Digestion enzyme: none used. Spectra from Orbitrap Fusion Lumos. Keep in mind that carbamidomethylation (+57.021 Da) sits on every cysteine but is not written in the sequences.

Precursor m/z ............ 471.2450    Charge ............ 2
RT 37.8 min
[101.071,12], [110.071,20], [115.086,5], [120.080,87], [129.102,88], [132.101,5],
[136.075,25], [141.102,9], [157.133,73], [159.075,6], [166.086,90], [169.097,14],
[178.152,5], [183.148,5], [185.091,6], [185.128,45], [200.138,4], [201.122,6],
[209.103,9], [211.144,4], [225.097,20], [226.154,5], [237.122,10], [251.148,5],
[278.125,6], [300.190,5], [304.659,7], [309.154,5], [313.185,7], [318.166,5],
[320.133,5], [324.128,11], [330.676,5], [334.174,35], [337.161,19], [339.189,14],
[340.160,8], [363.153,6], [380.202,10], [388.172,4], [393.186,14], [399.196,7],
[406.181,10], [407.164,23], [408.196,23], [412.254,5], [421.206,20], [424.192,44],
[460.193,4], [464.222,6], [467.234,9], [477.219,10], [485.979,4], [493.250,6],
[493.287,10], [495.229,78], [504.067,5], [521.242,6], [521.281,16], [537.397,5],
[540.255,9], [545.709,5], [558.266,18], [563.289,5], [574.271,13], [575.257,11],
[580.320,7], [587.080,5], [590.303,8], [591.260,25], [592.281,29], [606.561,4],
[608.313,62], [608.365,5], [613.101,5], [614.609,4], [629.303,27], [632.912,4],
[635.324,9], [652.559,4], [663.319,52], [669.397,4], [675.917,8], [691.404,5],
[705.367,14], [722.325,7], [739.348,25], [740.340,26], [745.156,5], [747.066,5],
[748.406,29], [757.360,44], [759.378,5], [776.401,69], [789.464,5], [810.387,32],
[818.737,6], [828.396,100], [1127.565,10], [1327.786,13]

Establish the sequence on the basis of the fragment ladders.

The precursor sits at m/z 471.2450 with charge 2+, so the neutral mass is 940.475 Da.

We read the y series from the C-terminus, starting from water plus a proton (19.018):
y1 166.086: +147.068 = F
y2 237.122: +71.036 = A
y3 334.174: +97.052 = P
y4 421.206: +87.032 = S
y5 558.266: +137.060 = H
y6 629.303: +71.037 = A
y7 757.360: +128.057 = Q
y8 828.396: +71.036 = A
Step from the last y ion to MH+: 113.09 = L/I

Here is the b series, read from the N-terminus and starting from a proton (1.007):
b2 185.128: +184.121 = perhaps A + L/I (order unknown)
b3 313.185: +128.057 = Q
b5 521.281: +208.096 = perhaps A + H (order unknown)
b6 608.313: +87.032 = S
b7 705.367: +97.054 = P
b8 776.401: +71.034 = A
What remains between the final b ion and the whole peptide (MH+, less water)? 147.07 = F

Answer: the peptide is IAQAHSPAF, with calculated mass 940.477 Da. These steps cannot tell L from I.

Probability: 0.99
Fragment annotation:
166.086  y1
237.122  y2
334.174  y3
421.206  y4
558.266  y5
629.303  y6
757.360  y7
828.396  y8
185.128  b2
313.185  b3
521.281  b5
608.313  b6
304.659  b6++
705.367  b7
776.401  b8
540.255  y5-H2O
739.348  y7-H2O
740.340  y7-NH3
810.387  y8-H2O
590.303  b6-H2O
759.378  b8-NH3
157.133  a2
493.287  a5
580.320  a6
748.406  a8
141.102  PA-CO internal
169.097  PA internal
185.091  SP internal
209.103  AH internal
225.097  HS internal
337.161  QAH internal
393.186  AHSP internal
408.196  AQAH internal
424.192  QAHS internal
101.071  Q immonium
110.071  H immonium
120.080  F immonium